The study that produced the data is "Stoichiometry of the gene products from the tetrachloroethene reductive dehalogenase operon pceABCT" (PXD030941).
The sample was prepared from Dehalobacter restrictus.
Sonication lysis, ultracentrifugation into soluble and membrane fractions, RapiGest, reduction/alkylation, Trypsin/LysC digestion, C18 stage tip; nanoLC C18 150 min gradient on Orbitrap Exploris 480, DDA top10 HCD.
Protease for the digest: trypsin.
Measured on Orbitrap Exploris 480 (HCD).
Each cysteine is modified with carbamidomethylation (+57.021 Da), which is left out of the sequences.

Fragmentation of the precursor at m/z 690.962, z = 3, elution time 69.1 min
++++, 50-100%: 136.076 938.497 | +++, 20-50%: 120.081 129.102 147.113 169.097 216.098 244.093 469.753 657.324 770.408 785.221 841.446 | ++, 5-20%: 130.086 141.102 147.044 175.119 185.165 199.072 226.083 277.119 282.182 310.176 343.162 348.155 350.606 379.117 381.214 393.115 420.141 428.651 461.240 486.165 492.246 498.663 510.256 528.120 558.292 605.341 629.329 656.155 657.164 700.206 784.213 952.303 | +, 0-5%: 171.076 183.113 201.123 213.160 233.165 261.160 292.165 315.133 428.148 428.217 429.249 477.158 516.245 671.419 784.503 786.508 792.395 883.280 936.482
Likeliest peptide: NEVMEQVSYPALFEAYK with an iron(III) ion in place of three protons (+52.911 Da); the site is not settled
Confidence in the match: 90%
Competing matches: none in contention
Organism: Dehalobacter restrictus; Observed mass: 2069.864 Da
Ion assignments:
  147.113 y1
  310.176 y2
  381.214 y3
  510.256 y4
  657.324 y5
  770.408 y6
  841.446 y7
  938.497 y8
  469.753 y8 2+
  244.093 b2
  343.162 b3
  656.155 b5
  784.213 b6
  883.280 b7
  129.102 y1-H2O
  130.086 y1-NH3
  292.165 y2-H2O
  492.246 y4-H2O
  461.240 y8-NH3 2+
  226.083 b2-H2O
  952.303 b8-H2O
  216.098 a2
  141.102 int PA-CO
  169.097 int PA
  233.165 int LF-CO
  261.160 int LF
  277.119 int FE
  282.182 int PAL
  348.155 int SYP
  429.249 int PALF
  558.292 int PALFE
  629.329 int PALFEA
  120.081 Imm-F
  136.076 Imm-Y